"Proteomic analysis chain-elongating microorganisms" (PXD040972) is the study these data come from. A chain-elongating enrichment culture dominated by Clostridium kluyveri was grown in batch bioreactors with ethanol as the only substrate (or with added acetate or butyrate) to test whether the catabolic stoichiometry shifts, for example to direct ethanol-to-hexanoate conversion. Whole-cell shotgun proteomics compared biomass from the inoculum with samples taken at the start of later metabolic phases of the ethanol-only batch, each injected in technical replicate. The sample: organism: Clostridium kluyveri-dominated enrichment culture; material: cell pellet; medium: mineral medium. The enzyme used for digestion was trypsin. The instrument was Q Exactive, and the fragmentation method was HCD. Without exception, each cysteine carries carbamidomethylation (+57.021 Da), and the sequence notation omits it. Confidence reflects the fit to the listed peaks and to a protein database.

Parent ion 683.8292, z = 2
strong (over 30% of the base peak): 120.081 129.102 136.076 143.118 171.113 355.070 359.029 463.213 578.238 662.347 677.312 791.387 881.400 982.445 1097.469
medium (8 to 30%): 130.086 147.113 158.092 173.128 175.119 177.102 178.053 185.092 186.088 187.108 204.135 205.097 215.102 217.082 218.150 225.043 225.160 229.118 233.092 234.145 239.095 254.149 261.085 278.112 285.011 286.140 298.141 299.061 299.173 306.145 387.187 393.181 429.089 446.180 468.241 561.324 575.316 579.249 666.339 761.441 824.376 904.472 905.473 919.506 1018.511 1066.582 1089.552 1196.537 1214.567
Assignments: 147.11 = y1 | 234.15 = y2 | 463.21 = y4 | 578.24 = y5 | 677.31 = y6 | 824.38 = y7 | 881.40 = y8 | 982.45 = y9 | 1097.47 = y10 | 1196.54 = y11 | 171.11 = b2 | 129.10 = y1-18 | 130.09 = y1-17 | 446.18 = y4-17 | 468.24 = b5-18 | 143.12 = a2 | 286.14 = int. AVD | 306.15 = int. TGF | 387.19 = int. AVDT | 120.08 = imm. F
Best hit: VAVDTGFVDNDSK
Estimated probability: 99%
PTMs: none
Chemical formula: C58H91N15O23
Monoisotopic mass: 1365.6412 Da
Bonds covered: 10 of 12
Neutral mass: 1365.644 Da